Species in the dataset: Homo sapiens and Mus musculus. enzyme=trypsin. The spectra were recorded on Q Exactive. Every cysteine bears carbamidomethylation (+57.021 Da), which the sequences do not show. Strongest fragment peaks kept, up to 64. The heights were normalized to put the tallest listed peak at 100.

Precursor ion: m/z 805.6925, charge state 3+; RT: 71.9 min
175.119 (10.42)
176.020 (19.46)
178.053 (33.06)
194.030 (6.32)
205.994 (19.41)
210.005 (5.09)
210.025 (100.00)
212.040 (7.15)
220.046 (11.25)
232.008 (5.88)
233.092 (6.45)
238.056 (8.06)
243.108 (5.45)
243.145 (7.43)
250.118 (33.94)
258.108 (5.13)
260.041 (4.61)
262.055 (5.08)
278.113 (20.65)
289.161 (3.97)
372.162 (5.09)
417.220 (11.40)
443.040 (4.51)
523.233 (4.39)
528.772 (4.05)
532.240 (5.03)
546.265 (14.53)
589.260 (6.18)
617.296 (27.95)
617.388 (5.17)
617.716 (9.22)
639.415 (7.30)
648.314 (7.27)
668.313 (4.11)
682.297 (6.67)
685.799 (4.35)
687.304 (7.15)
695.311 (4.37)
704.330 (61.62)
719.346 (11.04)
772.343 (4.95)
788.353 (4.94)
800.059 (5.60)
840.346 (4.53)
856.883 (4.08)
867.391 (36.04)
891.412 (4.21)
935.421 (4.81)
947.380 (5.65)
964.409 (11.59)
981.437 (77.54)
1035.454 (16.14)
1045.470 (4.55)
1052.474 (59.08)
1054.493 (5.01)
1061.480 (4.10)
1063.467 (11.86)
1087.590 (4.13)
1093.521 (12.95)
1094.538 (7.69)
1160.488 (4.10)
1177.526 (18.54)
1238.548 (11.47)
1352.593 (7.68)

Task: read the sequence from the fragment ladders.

Precursor m/z 805.6925, charge 3+, neutral mass 2414.056 Da.

The y ions, taken from the C-terminus, build up from water plus a proton (19.018):
y1 175.119: +156.101 = R
y2 289.161: +114.042 = N
y3 417.220: +128.059 = Q
y4 546.265: +129.045 = E
y5 617.296: +71.031 = A
y6 704.330: +87.034 = S
y7 867.391: +163.061 = Y
y8 981.437: +114.046 = N
y9 1052.474: +71.037 = A
y10 1238.548: +186.074 = W
y11 1352.593: +114.045 = N
How far from the last y ion to MH+? 1062.47 = unidentified residues

b ions, from the N-terminus, starting at a proton (1.007):
b2 278.113: +277.106 = a gap that could be N + Y
b ion 648.314: +370.201 = unidentified residues
b ion 719.346: +71.032 = A
b ion 935.421: +216.075 = a gap that could be D + T, or E + S
b ion 1063.467: +128.046 = Q
b ion 1177.526: +114.059 = N

Sequence with mass gaps: [277.106 Da][370.201 Da]A[216.075 Da]QNWANYSAEQNR.

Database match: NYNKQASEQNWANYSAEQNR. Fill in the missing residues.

277.106 = NY (calculated 277.106)
370.201 = NKQ (calculated 370.196)
216.075 = SE (calculated 216.075)
Its calculated mass is 2414.064 Da, and the precursor gives 2414.056.

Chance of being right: 99%
Matched peaks:
mz,ion
175.119,y1
289.161,y2
417.220,y3
546.265,y4
617.296,y5
704.330,y6
867.391,y7
981.437,y8
1052.474,y9
1238.548,y10
1352.593,y11
278.113,b2
648.314,b5
719.346,b6
935.421,b8
1063.467,b9
532.240,b9^2
1177.526,b10
589.260,b10^2
682.297,b11^2
687.304,y6-NH3
964.409,y8-NH3
1035.454,y9-NH3
840.346,y14-NH3^2
1045.470,b9-H2O
523.233,b9-H2O^2
1160.488,b10-NH3
250.118,a2
243.108,QN internal
243.145,NK internal
258.108,EQ internal